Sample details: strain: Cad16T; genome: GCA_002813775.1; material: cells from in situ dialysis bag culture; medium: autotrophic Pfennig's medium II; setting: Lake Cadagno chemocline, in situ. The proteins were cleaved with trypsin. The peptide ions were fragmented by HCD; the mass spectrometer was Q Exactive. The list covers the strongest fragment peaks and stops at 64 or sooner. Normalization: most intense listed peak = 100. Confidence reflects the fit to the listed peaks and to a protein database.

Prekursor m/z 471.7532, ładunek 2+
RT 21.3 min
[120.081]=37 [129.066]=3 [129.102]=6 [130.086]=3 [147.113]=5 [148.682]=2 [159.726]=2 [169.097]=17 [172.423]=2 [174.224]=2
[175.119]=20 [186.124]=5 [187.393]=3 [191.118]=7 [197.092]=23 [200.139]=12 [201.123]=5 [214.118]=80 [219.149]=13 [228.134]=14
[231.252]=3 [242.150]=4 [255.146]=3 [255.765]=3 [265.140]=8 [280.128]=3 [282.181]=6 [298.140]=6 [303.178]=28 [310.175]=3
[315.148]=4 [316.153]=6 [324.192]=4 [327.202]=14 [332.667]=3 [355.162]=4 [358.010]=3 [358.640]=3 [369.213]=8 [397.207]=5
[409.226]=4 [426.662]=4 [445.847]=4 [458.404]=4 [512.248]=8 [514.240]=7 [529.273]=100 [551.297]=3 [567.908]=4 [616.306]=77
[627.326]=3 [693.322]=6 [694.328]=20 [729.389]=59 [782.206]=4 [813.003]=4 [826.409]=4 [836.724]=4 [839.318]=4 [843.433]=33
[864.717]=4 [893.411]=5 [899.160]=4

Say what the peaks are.
m/z 175.119: y1 +R
m/z 303.178: y2 +Q
m/z 529.273: y4 +PE
m/z 265.140: y4^2+
m/z 616.306: y5 +S
m/z 729.389: y6 +L
m/z 843.433: y7 +N
m/z 214.118: b2 +VN
m/z 327.202: b3 +L
m/z 512.248: y4-17
m/z 826.409: y7-17
m/z 197.092: b2-17
m/z 310.175: b3-17
m/z 397.207: b4-17
m/z 186.124: a2
m/z 200.139: int(NL-28)
m/z 201.123: int(LS)
m/z 228.134: int(NL)
m/z 355.162: int(PEQ)

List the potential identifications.
VNLSPEQR
Probability: 99%

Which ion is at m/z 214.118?
Assignment for m/z 214.118: b2, i.e. the first 2 residues (VN), charge 1+.

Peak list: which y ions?
y1, y2, y4, y5, y6 and y7.